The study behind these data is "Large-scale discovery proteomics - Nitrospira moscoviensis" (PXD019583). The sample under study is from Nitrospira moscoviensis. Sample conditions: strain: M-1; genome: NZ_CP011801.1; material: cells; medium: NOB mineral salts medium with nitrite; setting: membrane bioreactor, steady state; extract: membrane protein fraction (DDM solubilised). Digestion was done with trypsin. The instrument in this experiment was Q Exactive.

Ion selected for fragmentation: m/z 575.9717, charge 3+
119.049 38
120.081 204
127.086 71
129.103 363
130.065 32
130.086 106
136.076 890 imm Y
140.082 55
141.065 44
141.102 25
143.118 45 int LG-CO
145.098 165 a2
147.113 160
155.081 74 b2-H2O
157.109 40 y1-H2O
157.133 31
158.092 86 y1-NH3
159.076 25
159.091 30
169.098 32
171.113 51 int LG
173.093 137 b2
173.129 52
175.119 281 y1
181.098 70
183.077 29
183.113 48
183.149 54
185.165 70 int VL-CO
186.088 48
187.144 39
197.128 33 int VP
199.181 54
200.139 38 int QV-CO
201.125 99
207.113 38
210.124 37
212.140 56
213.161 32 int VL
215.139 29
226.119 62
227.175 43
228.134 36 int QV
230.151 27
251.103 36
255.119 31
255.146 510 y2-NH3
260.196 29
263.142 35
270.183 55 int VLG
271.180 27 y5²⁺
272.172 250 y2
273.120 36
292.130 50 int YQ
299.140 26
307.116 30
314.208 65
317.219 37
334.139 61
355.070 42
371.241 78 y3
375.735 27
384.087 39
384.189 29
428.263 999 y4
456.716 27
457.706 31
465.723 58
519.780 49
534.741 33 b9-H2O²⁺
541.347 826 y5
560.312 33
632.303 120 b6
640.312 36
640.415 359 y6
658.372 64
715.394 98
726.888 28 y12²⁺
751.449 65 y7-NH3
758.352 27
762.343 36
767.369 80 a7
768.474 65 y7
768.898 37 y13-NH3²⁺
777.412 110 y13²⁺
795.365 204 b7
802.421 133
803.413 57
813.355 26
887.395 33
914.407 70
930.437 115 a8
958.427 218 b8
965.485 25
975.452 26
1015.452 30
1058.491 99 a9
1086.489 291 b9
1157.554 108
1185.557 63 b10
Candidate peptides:
#1 ATTSRDYYQVLGVPR - 99%
Modifications: none | Formula: C76H120N22O24 | Theoretical neutral mass: 1724.8846 Da | Error: +5.0 ppm | Intensity explained: 66% | Bond coverage: 11 of 14 | Protein match: Chaperone protein DnaJ (dnaJ, A0A0K2GHP4) | Protein positions: 2-16 | Organism: Nitrospira moscoviensis | Measured neutral mass: 1724.893 Da | Order not shown by the fragments: A1-T2, S4-D6